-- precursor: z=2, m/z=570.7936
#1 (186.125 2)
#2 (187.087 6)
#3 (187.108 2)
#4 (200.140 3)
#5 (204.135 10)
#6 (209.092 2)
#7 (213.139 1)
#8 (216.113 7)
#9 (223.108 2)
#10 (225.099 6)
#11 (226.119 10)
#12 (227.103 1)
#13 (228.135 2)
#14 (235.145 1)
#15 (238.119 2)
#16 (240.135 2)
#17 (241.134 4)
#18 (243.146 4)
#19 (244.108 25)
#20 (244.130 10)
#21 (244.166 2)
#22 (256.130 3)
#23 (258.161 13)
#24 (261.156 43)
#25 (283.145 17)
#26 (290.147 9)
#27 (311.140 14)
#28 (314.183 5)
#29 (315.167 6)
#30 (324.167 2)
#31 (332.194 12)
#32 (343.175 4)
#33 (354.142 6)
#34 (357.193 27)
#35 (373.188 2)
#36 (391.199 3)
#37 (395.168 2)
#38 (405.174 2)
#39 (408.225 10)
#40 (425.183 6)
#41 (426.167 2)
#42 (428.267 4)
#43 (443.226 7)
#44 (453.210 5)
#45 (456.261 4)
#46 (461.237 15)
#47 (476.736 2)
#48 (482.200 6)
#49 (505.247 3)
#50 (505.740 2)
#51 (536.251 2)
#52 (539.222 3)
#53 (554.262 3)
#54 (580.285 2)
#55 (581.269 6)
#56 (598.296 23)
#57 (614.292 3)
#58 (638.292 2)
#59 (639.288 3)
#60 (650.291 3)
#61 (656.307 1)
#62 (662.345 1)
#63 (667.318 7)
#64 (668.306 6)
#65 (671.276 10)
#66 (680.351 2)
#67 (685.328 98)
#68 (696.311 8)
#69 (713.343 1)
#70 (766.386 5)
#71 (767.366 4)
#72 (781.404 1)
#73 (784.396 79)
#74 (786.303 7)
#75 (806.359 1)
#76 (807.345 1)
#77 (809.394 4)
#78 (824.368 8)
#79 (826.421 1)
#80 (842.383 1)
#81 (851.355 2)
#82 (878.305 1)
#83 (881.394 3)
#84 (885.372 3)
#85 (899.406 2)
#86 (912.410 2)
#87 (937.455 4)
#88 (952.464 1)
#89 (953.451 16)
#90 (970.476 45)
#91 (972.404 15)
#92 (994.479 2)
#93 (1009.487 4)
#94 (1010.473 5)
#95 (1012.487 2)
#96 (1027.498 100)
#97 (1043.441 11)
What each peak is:
m/z 204.135: y2+
m/z 332.194: y3+
m/z 461.237: y4+
m/z 598.296: y5+
m/z 685.328: y6+
m/z 784.396: y7+
m/z 970.476: y8+
m/z 1027.498: y9+
m/z 357.193: b3+
m/z 456.261: b4+
m/z 680.351: b6+
m/z 809.394: b7+
m/z 937.455: b8+
m/z 994.479: b9+
m/z 186.125: y2-H2O+
m/z 187.108: y2-NH3+
m/z 314.183: y3-H2O+
m/z 315.167: y3-NH3+
m/z 443.226: y4-H2O+
m/z 580.285: y5-H2O+
m/z 581.269: y5-NH3+
m/z 667.318: y6-H2O+
m/z 668.306: y6-NH3+
m/z 766.386: y7-H2O+
m/z 767.366: y7-NH3+
m/z 952.464: y8-H2O+
m/z 953.451: y8-NH3+
m/z 476.736: y8-H2O++
m/z 1009.487: y9-H2O+
m/z 1010.473: y9-NH3+
m/z 505.247: y9-H2O++
m/z 505.740: y9-NH3++
m/z 662.345: b6-H2O+
m/z 428.267: a4+
m/z 781.404: a7+
m/z 216.113: int. GW-CO
m/z 225.099: int. SH
m/z 244.108: int. GW
m/z 324.167: int. VSH
m/z 343.175: int. GWV
m/z 354.142: int. SHE
m/z 373.188: int. WVS
m/z 395.168: int. HEQ
m/z 453.210: int. VSHE
m/z 482.200: int. SHEQ
Leading candidate: IGWVSHEQGK (confidence 0.99)
PTMs: none
Formula: C51H77N15O15
Calculated monoisotopic mass: 1139.5724 Da
Intensity explained: 68%
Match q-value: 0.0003
Measured neutral mass: 1139.573 Da
Specificity: one end was not made by the enzyme

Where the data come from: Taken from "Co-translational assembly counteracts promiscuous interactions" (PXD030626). Organism(s): Saccharomyces cerevisiae. Strep-Tactin affinity pull-down eluates reduced (TCEP), alkylated (IAA), S-trap tryptic digestion, OASIS desalting; nano-LC C18 (50 cm) 90 min gradient, data-dependent HCD on Orbitrap Fusion Lumos. Enzyme: trypsin. The experiment used Orbitrap Fusion Lumos as its mass spectrometer. The software merged each recognised isotope cluster into one peak at charge 1.